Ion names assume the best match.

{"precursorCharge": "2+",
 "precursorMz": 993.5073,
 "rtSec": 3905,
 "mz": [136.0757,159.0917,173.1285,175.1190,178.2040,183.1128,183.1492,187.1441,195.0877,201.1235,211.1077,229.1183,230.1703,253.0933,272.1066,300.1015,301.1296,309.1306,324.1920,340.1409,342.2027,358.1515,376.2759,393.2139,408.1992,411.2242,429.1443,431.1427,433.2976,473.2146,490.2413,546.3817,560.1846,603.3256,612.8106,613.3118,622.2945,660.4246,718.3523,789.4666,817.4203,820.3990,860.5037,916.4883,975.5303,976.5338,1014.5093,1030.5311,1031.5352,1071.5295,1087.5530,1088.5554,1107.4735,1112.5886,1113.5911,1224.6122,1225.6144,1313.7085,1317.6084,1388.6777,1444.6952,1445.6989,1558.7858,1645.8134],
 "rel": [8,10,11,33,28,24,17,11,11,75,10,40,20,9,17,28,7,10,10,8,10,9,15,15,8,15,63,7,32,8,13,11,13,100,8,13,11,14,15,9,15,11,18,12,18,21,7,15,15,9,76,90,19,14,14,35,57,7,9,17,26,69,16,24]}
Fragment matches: 603.3256 = y4; 1088.5554 = y9 isotope; 1087.5530 = y9; 201.1235 = a2; 229.1183 = b2; 1224.6122 = y10; 175.1190 = y1; 1444.6952 = y12; 817.4203 = y6; 1031.5352 = y8 isotope; 411.2242 = b4-H2O; 718.3523 = y5; 1030.5311 = y8; 490.2413 = y3; 916.4883 = y7; 211.1077 = b2-H2O; 159.0917 = Imm-W; 342.2027 = b3; 309.1306 = internal HGN; 324.1920 = b3-H2O; 358.1515 = internal GYH; 136.0757 = Imm-Y; 473.2146 = y3-NH3; 408.1992 = internal HGNV; 612.8106 = y10++
Top candidate: EVLSLGYHGNVVDLWER
Confidence: very strong, 99%
Calculated mass: 1985.0007 Da
Mass error: -0.3 ppm
From protein: Urocanate hydratase (Uroc1, Q8VC12)
Neutral mass: 1985.000 Da
Stretches of unproven order: E1-V2, S4-L5, G6-Y7, W15-E16

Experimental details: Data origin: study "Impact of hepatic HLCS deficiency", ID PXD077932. The analysed material came from Mus musculus. Conditions of this sample: run type: fraction series; material: liver; genotype: Hlcs floxed; time: 24 h fasted; tmt mix: eGFP-injected control and iCre-injected Hlcs liver knockout; fraction: 16. Proteins were digested with trypsin. Run on Orbitrap Fusion Lumos, fragmented with HCD.